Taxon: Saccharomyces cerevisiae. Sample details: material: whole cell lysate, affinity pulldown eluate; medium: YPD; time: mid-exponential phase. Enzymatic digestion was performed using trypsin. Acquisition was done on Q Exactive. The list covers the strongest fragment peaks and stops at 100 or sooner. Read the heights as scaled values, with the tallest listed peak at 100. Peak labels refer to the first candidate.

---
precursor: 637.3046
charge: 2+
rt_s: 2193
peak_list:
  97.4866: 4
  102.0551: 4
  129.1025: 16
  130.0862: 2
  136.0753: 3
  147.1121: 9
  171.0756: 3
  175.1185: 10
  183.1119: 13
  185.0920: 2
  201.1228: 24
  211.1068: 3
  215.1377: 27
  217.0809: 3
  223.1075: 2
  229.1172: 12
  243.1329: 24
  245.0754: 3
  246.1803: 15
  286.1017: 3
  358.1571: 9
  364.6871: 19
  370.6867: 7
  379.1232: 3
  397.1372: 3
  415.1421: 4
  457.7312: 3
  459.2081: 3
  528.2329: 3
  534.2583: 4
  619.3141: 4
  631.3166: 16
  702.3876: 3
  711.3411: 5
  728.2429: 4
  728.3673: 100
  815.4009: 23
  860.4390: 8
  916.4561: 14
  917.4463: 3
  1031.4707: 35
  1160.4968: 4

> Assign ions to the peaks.
102.06  immonium E
175.12  y1
185.09  internal-SP
215.14  a2
217.08  internal-DT
243.13  b2
245.08  internal-ED
358.16  b3
364.69  y7(2+)
459.21  b4
528.23  b5-18
534.26  y5
631.32  y6
711.34  y7-17
728.37  y7
815.40  y8
916.46  y9
1031.47  y10

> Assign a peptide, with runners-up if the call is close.
IEDTSPPSANSR
ID confidence: 99%

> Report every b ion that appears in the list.
b2, b3 and b4.

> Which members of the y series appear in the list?
y1, y5, y6, y7, y8, y9 and y10.

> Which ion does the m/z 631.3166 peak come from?
The peak at m/z 631.3166 is assigned to y6, which represents the last 6 residues (PSANSR), charge 1+.

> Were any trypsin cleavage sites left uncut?
None were missed.